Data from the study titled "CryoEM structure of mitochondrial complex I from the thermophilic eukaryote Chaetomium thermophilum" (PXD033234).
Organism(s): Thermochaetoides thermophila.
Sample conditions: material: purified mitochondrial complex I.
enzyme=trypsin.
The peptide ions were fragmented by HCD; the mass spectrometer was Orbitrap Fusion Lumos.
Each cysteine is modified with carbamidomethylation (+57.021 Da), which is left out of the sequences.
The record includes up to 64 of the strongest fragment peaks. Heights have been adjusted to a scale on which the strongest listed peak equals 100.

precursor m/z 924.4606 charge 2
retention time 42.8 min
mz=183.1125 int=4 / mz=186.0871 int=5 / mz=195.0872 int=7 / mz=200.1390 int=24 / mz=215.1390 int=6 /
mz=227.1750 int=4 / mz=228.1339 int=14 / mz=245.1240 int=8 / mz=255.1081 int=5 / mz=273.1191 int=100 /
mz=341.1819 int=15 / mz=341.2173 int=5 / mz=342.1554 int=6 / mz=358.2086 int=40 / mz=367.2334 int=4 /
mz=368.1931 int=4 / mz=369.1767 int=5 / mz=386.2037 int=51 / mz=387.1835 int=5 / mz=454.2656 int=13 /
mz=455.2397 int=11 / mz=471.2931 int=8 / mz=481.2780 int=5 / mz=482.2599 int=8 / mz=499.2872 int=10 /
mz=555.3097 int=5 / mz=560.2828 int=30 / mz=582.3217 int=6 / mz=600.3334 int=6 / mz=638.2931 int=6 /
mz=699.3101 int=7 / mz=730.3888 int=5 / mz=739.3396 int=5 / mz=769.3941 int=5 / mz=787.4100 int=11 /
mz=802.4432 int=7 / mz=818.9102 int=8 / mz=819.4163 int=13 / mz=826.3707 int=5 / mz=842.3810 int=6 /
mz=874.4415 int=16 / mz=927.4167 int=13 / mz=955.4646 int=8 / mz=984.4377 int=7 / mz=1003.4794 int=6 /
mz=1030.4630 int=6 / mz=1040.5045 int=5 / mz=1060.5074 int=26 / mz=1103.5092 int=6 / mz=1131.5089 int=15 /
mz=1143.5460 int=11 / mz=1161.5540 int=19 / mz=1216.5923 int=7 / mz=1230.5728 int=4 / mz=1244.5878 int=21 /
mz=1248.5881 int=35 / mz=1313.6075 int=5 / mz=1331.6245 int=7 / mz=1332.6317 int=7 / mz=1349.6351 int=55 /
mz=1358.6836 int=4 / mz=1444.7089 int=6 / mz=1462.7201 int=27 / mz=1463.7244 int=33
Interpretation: SANILTSTGESGGLHGFIS [firm, 99%]
Elemental formula: C79H126N22O29
Monoisotopic mass: 1846.9061 Da
Mass error: +0.3 ppm
Matched intensity: 76%
Cleavages seen: 11 of 18
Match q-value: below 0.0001
Source protein: RuvB-like helicase (CTHT_0006820, G0RYI5)
Species: Chaetomium thermophilum
Explained peaks: int(AN) (186.0871), int(HG) (195.0872), int(NI-CO) (200.1390), int(LT) (215.1390), int(IL) (227.1750), int(NI) (228.1339), a3 (245.1240), b3-H2O (255.1081), b3 (273.1191), int(NIL) (341.2173), int(HGF) (342.1554), a4 (358.2086), b4-H2O (368.1931), b4-NH3 (369.1767), b4 (386.2037), int(LHGF) (455.2397), a5 (471.2931), b5-H2O (481.2780), b5-NH3 (482.2599), b5 (499.2872), y5 (560.2828), b6-H2O (582.3217), b6 (600.3334), y7 (730.3888), y8-H2O (769.3941), y8 (787.4100), y9 (874.4415), y10 (1003.4794), y11 (1060.5074), y12-H2O (1143.5460), y12 (1161.5540), y13-H2O (1230.5728), y13 (1248.5881), y14-H2O (1331.6245), y14-H2O M+1 (1332.6317), y14 (1349.6351), y15-H2O (1444.7089), y15 (1462.7201), y15 M+1 (1463.7244)